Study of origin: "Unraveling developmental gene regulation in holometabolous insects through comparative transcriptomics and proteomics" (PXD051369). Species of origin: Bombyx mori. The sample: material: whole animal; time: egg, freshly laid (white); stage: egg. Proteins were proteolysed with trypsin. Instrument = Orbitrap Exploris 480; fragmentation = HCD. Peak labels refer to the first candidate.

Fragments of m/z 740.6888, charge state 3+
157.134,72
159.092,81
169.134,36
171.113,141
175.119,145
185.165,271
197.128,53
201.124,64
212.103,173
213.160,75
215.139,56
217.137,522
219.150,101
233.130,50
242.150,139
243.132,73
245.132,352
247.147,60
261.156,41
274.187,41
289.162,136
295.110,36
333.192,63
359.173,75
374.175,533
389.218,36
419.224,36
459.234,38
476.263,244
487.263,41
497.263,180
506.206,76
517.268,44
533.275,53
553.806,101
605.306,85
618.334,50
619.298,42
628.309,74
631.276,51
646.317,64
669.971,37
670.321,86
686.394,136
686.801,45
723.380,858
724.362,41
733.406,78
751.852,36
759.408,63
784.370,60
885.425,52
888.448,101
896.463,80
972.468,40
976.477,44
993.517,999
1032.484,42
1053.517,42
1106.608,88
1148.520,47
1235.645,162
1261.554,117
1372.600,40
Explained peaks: [(185.17, "a2"), (1261.55, "y13"), (670.32, "y7"), (213.16, "b2"), (784.37, "y8"), (533.28, "y6"), (885.43, "y9"), (631.28, "y13 2+"), (686.80, "y14-NH3 2+"), (1032.48, "y10"), (261.16, "y3"), (1372.60, "y14-NH3"), (669.97, "y19 3+"), (419.22, "y5"), (751.85, "y15 2+")]
Best match: VIPNFM[Oxidation]LQGGDFTNHNGTGGK, good
Mods: oxidation on M6 | Molecular formula: C96H146N28O31S | Monoisotopic mass: 2219.0430 Da | Precursor error: +0.7 ppm | Share of listed intensity explained: 13% | Bond coverage: 10 of 20 | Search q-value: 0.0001 | Precursor neutral mass: 2219.045 Da | Order not fixed by the main ion series: V1-I2, P3-M6, L7-Q8, G9-D11, G17-T18, G19-K21
Likely interfering peptide: MIELPYKEPGFR, charge 2, m/z 740.39; its peaks: y1 175.12, b2 245.13, b3 374.18, y4 476.26, y5 605.31, y7 896.46, y8 993.52, y10 1235.65